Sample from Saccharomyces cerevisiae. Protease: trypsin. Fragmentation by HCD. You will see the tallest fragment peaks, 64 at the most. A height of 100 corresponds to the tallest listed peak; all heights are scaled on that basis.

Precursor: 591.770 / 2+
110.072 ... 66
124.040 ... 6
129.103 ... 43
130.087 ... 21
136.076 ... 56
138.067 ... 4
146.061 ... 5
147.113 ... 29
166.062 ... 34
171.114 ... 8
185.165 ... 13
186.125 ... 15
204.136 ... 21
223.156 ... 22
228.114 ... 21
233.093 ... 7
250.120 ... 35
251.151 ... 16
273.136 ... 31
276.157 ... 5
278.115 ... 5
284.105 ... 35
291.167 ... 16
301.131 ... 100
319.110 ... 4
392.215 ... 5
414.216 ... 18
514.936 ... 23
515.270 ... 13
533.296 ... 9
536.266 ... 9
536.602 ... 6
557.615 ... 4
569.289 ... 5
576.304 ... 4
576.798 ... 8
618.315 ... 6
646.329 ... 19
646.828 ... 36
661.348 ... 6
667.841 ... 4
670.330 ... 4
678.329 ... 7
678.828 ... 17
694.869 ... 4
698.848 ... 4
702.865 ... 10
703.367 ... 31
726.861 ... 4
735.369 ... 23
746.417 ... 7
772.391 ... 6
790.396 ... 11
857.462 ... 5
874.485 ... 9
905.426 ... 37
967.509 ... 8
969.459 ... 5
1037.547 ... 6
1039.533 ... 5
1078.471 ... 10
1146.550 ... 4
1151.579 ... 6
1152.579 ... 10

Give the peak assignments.
* 147.113 = y1
* 276.157 = y2
* 533.296 = y5
* 661.348 = y6
* 790.396 = y7
* 905.426 = y8
* 278.115 = b2
* 129.103 = y1-H2O
* 130.087 = y1-NH3
* 772.391 = y7-H2O
* 250.120 = a2
* 136.076 = Y immonium

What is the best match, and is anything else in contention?
* NYDEQSGLEK | very high

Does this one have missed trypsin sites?
None were missed.

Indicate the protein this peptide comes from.
Protein SCO2, mitochondrial (SCO2, P38072), residues 265 to 274.

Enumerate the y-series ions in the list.
y1, y2, y5, y6, y7 and y8.

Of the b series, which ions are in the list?
b2.